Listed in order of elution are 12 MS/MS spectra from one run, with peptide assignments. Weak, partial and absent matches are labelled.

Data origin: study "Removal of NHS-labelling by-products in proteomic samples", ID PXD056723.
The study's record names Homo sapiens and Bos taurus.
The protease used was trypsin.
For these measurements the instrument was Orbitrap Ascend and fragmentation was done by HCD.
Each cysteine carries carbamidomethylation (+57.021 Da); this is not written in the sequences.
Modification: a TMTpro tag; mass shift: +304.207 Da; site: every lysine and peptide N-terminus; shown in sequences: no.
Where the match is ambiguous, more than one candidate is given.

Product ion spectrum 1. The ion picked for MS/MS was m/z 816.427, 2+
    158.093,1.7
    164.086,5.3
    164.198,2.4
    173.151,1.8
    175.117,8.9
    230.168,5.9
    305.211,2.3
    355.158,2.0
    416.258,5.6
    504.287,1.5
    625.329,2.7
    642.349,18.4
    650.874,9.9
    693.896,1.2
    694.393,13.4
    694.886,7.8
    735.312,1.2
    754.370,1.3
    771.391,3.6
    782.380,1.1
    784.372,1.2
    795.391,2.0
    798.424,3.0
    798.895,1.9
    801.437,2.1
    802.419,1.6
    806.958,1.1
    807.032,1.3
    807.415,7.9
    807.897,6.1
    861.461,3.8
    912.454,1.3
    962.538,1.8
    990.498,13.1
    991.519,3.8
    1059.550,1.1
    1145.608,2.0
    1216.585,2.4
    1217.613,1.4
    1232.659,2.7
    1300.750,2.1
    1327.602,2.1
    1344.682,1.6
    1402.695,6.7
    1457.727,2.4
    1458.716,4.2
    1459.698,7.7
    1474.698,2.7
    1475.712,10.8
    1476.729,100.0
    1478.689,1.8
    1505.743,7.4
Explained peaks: [(158.093, "y(1)-NH3+"), (175.117, "y(1)+"), (305.211, "cleaved tag"), (416.258, "y(3)+"), (795.391, "b(4)+"), (807.415, "prec-H2O++"), (807.897, "prec-NH3++"), (1216.585, "b(7)+"), (1327.602, "b(8)-NH3+"), (1344.682, "b(8)+"), (1457.727, "b(9)+")]
ID: TEEMRQHQLR
ID confidence: about even
Neutral mass: 1630.839 Da

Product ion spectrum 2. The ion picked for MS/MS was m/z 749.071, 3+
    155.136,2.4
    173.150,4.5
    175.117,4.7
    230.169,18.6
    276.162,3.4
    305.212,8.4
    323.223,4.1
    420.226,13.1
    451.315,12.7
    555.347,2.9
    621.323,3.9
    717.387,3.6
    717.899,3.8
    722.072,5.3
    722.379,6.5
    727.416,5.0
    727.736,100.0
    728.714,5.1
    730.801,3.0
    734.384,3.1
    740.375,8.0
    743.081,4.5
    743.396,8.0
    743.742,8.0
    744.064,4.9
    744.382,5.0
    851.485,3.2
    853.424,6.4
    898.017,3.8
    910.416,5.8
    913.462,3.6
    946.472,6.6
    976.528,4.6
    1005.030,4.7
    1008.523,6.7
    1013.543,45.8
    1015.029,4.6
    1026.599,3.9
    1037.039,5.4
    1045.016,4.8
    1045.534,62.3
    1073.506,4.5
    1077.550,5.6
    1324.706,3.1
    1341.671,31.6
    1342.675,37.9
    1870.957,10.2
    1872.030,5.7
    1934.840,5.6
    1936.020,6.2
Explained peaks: -
ID: no reliable match
Neutral mass: 2244.191 Da

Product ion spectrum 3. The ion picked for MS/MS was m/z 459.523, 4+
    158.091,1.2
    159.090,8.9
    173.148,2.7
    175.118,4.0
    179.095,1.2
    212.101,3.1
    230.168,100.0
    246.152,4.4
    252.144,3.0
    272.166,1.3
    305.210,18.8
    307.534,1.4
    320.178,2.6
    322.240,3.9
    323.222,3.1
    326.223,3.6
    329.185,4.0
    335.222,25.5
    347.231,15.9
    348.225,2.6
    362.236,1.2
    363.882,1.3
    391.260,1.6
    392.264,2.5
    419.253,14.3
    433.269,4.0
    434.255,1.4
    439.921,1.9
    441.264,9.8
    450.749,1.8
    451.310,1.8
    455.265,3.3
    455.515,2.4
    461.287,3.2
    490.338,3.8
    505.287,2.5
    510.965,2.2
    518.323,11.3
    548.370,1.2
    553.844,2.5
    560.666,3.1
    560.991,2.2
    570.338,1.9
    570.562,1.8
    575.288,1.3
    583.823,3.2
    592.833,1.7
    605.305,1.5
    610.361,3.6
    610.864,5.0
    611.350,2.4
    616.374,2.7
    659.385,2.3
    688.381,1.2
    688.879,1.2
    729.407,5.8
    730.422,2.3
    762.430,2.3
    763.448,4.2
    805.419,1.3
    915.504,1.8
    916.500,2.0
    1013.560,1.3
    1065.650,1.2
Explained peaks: -
ID: unassigned
Neutral mass: 1834.063 Da

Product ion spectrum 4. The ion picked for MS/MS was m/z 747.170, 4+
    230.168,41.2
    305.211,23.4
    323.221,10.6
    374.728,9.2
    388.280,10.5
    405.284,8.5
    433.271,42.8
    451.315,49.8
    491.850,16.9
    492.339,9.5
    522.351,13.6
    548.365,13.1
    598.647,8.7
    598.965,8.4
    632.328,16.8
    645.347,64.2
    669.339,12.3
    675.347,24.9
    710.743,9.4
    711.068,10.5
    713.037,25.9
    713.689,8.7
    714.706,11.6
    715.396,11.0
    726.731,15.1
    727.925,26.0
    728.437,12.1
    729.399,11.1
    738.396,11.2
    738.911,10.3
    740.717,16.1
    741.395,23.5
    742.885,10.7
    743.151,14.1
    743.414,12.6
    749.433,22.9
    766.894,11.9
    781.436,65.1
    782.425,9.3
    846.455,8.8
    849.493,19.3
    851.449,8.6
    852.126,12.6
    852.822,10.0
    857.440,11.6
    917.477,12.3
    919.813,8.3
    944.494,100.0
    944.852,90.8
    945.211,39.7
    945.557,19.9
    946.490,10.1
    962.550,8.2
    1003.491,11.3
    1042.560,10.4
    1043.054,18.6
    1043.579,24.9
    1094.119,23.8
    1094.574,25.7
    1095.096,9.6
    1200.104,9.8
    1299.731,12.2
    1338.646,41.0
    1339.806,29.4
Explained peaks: [(305.211, "cleaved tag"), (374.728, "y(4)++"), (433.271, "b(1)+"), (451.315, "y(1)+"), (522.351, "y(2)+"), (675.347, "y(9)++"), (728.437, "b(3)-NH3+"), (766.894, "y(11)-NH3++"), (849.493, "y(5)+")]
ID: QRRPLRPQVVTDDNRTPEAK selected as M+1
ID confidence: less likely
Could also be: QDPDPPVWSETKPGVVPPK - less likely
Another sequence also explains some of the peaks.
Neutral mass: 2984.651 Da (M+1 peak)

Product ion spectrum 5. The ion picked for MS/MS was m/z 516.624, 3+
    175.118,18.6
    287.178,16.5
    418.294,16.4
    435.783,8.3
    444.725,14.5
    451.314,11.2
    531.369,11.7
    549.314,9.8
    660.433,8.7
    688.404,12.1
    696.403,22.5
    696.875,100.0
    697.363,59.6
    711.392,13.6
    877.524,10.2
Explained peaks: [(175.118, "y(1)+"), (287.178, "y(4)++"), (418.294, "b(1)+"), (444.725, "y(7)++"), (531.369, "b(2)+"), (660.433, "b(3)+")]
ID: LLEGEEERLR
ID confidence: more likely than not
Neutral mass: 1546.850 Da

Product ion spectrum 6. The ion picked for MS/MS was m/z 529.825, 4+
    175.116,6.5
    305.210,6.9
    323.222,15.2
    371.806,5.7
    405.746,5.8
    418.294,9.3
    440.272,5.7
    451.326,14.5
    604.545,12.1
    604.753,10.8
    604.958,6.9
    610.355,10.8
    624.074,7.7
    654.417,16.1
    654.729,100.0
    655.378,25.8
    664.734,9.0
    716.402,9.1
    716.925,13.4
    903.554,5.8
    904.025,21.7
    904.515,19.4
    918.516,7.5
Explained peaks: -
ID: unknown
Neutral mass: 2115.271 Da

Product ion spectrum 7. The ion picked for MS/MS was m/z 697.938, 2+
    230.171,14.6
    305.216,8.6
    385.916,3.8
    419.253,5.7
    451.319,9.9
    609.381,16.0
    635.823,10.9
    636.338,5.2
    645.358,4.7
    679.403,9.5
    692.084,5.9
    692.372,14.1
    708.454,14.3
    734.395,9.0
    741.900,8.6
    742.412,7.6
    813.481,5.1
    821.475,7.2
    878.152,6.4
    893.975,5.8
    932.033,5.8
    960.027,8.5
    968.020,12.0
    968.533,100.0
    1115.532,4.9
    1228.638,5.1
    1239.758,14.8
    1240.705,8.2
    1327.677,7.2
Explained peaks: -
ID: no reliable match
Neutral mass: 1393.861 Da

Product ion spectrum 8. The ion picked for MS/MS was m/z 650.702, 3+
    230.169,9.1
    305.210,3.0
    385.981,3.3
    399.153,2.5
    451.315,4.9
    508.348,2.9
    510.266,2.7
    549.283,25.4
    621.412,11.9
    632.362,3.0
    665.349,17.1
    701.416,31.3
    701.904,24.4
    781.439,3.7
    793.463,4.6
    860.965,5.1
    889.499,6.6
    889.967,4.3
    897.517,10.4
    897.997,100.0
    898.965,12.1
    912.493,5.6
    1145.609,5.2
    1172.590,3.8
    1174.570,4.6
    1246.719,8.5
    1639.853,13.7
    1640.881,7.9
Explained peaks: [(305.210, "cleaved tag"), (451.315, "y(1)+"), (508.348, "y(2)+"), (549.283, "b(2)+"), (621.412, "y(3)+"), (665.349, "b(9)++"), (701.416, "y(10)++"), (793.463, "y(5)+")]
ID: EDLRLPEGDLGK
ID confidence: more likely than not
Neutral mass: 1949.084 Da

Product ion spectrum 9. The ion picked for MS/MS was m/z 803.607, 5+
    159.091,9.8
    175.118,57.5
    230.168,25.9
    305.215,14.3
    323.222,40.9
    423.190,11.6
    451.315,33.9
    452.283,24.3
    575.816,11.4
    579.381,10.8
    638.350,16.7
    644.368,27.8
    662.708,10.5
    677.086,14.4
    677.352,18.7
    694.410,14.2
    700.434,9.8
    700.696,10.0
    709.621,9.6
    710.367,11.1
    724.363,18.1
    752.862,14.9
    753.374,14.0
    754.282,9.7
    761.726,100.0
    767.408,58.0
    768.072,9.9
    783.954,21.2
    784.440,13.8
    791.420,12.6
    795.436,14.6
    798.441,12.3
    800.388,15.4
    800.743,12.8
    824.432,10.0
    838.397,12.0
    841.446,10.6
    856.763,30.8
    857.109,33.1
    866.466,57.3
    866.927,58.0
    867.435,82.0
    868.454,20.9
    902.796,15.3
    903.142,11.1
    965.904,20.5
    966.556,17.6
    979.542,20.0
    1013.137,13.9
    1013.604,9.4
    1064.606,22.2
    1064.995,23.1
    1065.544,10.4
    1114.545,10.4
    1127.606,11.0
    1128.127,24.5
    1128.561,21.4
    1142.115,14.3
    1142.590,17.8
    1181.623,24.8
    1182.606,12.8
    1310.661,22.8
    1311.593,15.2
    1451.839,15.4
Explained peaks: -
ID: unidentified
Neutral mass: 4012.999 Da

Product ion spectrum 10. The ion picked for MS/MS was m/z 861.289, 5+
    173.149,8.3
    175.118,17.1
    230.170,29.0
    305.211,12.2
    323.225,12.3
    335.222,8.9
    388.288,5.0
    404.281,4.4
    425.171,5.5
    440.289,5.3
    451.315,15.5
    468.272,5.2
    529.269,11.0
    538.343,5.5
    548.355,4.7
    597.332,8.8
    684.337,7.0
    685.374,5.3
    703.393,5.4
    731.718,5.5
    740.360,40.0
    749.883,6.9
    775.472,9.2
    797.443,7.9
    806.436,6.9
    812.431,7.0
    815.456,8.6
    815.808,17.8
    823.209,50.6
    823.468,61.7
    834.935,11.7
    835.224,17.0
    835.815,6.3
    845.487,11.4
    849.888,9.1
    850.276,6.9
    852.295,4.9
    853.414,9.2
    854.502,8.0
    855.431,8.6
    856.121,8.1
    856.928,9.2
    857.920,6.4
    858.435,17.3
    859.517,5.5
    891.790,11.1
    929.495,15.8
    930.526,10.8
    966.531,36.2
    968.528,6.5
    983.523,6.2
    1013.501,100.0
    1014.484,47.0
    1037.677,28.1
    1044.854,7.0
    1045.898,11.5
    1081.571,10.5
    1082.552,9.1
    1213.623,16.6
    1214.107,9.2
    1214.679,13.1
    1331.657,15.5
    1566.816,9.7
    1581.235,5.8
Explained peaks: -
ID: not identified
Neutral mass: 4301.409 Da

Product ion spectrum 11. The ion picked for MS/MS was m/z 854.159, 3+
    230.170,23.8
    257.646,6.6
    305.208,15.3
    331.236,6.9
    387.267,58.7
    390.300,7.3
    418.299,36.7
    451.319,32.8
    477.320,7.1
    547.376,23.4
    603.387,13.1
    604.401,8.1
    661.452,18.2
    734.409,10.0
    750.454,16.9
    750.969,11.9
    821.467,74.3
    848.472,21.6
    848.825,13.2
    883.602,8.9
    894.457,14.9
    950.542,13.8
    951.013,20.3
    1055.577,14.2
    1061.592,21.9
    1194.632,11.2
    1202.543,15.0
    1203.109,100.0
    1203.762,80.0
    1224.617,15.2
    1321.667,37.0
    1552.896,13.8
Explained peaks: [(390.300, "a(1)+"), (418.299, "b(1)+"), (451.319, "y(1)+"), (547.376, "y(4)++"), (603.387, "b(3)+"), (604.401, "y(5)++"), (734.409, "b(4)+"), (750.454, "y(7)++"), (883.602, "y(2)+"), (1055.577, "b(13)++"), (1061.592, "b(7)+")]
ID: LGQMIVDYENPLKK
ID confidence: more likely than not
Neutral mass: 2559.455 Da

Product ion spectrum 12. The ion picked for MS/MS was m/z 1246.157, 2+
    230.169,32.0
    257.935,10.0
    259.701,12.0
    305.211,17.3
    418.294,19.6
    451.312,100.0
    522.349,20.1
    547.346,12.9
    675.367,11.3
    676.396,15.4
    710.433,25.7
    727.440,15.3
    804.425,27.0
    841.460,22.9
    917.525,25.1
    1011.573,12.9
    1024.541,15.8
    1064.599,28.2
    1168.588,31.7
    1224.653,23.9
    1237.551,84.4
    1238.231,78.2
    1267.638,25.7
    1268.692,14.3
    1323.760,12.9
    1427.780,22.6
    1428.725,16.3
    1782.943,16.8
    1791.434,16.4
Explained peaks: [(305.211, "cleaved tag"), (418.294, "b(1)+"), (451.312, "y(1)+"), (547.346, "b(2)+"), (727.440, "y(3)+"), (841.460, "y(4)+"), (917.525, "b(5)+"), (1011.573, "y(6)+"), (1064.599, "b(6)+")]
ID: LEQELFSGGNTGINFEK
ID confidence: highly likely
Formula: C99[13C]14H177N23[15N]4O35; Neutral mass: 2490.299 Da